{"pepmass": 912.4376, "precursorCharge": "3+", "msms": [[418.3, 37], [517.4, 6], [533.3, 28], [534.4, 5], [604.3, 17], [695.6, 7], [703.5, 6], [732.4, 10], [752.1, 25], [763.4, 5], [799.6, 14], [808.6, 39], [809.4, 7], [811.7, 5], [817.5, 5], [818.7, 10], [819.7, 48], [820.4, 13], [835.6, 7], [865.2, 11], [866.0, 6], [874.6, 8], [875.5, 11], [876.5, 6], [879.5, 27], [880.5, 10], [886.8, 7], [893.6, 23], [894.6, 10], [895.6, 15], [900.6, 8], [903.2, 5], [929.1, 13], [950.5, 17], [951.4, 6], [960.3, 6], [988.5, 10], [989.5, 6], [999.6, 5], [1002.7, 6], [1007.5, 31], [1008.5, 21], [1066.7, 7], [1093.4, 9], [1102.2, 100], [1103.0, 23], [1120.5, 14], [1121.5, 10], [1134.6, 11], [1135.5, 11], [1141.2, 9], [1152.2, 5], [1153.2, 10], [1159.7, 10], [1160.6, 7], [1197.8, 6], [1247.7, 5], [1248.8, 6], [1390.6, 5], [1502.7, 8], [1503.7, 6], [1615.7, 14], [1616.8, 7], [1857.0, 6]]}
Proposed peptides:
1. SVSSAGDVNGDGLDDLIIGAFQADPSSK (0.99)
PTMs: none
Chemical formula: C115H183N31O46
Calculated mass: 2734.2933 Da
Matched intensity: 64%
Bonds covered: 11 of 27
Measured neutral mass: 2734.291 Da
Residues whose order the peaks leave open: S1-V8, G10-D15, Q22-A23, P25-K28
Assignments: 418.3: y4+, 533.3: y5+, 732.4: y7+, 879.5: y8+, 950.5: y9+, 1007.5: y10+, 1120.5: y11+, 960.3: y19++, 703.5: b8+, 817.5: b9+, 695.6: b15++, 1502.7: b16+, 752.1: b16++, 1615.7: b17+, 808.6: b17++, 893.6: b19++, 1857.0: b20+, 929.1: b20++, 1002.7: b21++, 1102.2: b23++, 1159.7: b24++, 799.6: b17-H2O++, 604.3: y6+ or b7+, 865.2: b18++ or y17-H2O++, 534.4: y5+ 13C, 880.5: y8+ 13C, 951.4: y9+ 13C, 1008.5: y10+ 13C, 1121.5: y11+ 13C, 1503.7: b16+ 13C, 1616.8: b17+ 13C

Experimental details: Organisms in this study: Bathymodiolus thermophilus and Bathymodiolus azoricus. Experimental condition: material: gill tissue. Protease for the digest: trypsin. MS2 resolution: low (0.5 m/z tolerance).